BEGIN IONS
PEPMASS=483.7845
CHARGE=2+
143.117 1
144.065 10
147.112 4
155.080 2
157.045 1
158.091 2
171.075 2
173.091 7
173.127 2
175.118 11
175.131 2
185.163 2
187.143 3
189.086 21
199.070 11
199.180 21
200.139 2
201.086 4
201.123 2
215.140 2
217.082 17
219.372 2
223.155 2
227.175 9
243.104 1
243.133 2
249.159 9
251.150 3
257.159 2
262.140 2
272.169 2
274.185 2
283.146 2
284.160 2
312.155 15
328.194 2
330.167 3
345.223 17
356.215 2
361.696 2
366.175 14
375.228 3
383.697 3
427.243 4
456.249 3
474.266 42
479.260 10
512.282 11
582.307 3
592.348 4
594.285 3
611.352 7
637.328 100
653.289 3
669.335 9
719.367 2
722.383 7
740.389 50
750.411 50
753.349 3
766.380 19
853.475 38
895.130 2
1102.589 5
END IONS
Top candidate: ILEVHIDK
Estimated probability: 0.75
Next best: IIEVHVEK - 0.20
More than one peptide fits the precursor and some of the fragments.
Annotated peaks, assuming the first:
740.389 → y6
853.475 → y7
199.180 → a2
366.175 → internal EVH
512.282 → y4
479.260 → internal LEVH
227.175 → b2
611.352 → y5
722.383 → y6-H2O
147.112 → y1
427.243 → y7^2+
592.348 → b5
375.228 → y3
356.215 → b3
361.696 → y6-H2O^2+
262.140 → y2

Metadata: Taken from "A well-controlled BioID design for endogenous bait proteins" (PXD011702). Organism(s): Homo sapiens. The digest was prepared with trypsin. Measured on Q Exactive. Peaks come from MaxQuant's processed lists, in which most multiply charged fragments are given as 1+.